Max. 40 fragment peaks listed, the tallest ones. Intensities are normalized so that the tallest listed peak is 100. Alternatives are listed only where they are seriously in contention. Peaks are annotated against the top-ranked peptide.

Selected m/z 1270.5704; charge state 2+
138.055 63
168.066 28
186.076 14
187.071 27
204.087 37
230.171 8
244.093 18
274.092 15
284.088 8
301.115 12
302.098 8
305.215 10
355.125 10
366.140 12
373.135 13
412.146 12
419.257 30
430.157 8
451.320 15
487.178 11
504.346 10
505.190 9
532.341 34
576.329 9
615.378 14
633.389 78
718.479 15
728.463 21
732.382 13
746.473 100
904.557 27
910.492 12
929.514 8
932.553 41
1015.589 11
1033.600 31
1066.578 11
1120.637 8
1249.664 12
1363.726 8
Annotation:
505.190: y(5)
419.257: b(1) +(+304.21)-N
532.341: b(2) +L
633.389: b(3) +T
746.473: b(4) +L
932.553: b(5) +W
1033.600: b(6) +T
1120.637: b(7) +S
1249.664: b(8) +E
1363.726: b(9) +N
244.093: y(2)-H2O
301.115: y(3)-H2O
302.098: y(3)-NH3
430.157: y(4)-H2O
487.178: y(5)-H2O
615.378: b(3)-H2O
728.463: b(4)-H2O
1015.589: b(6)-H2O
504.346: a(2)
718.479: a(4)
904.557: a(5)
187.071: int EG
373.135: int EGDA
305.215: intact tag
Assignment: (+304.21)-NLTLWTSENQGDEGDAGEGEN [99%]
Monoisotopic mass: 2539.1271 Da
Error: -0.3 ppm
Bonds covered: 10 of 20
Taxon: Homo sapiens
Precursor neutral mass: 2539.126 Da
Specificity: one end was not made by the enzyme
Order not fixed by the main ion series: Q10-A16, G17-N21

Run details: Sample: Homo sapiens. Conditions of this sample: strain: HEC-50B; material: cells; time: 12 days culture; extract: phosphopeptides (Fe-NTA enrichment); mixed conditions: wild type and MAPK14 knockout, 2D monolayer and 3D spheroid; fraction: 4. The enzyme used for digestion was trypsin. The instrument was Orbitrap Exploris 480, and the fragmentation method was HCD.